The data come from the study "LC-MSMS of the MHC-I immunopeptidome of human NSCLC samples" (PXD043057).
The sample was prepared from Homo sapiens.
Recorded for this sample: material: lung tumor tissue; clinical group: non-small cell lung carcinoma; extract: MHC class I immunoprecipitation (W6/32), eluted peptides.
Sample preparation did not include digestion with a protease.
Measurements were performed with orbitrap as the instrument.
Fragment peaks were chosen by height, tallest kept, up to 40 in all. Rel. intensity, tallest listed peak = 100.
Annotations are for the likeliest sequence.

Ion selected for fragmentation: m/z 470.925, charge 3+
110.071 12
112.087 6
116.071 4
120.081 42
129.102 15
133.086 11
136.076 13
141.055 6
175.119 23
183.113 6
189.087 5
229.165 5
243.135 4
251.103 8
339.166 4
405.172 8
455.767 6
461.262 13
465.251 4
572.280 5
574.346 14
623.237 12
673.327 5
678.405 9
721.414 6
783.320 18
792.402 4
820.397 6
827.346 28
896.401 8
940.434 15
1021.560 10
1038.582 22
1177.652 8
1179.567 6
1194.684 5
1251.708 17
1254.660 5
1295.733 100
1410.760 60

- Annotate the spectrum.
  imm(R-NH3) (112.087), imm(F) (120.081), y_1 (175.119), a_2 (189.087), y_7^2 (455.767), y_3-NH3 (461.262), precursor-NH3^3 (465.251), b_5 (572.280), y_4-NH3 (574.346), b_6 (673.327), y_5-NH3 (721.414), a_7 (792.402), b_7 (820.397), y_8-NH3 (1021.560), y_8 (1038.582), y_9-NH3 (1177.652), y_9 (1194.684), y_10 (1295.733), precursor (1410.760)

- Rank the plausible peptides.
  {"DTRQATFLFRR": "very strong, 99%"}

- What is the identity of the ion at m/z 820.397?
  m/z: 820.397 | Ion: b_7 | Description: the first 7 residues (DTRQATF), charge 1+

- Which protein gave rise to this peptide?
  UAP56-interacting factor (FYTTD1, Q96QD9), residues 185 to 195.

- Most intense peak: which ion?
  m/z 1295.733 represents y_10, namely the last 10 residues (TRQATFLFRR), charge 1+.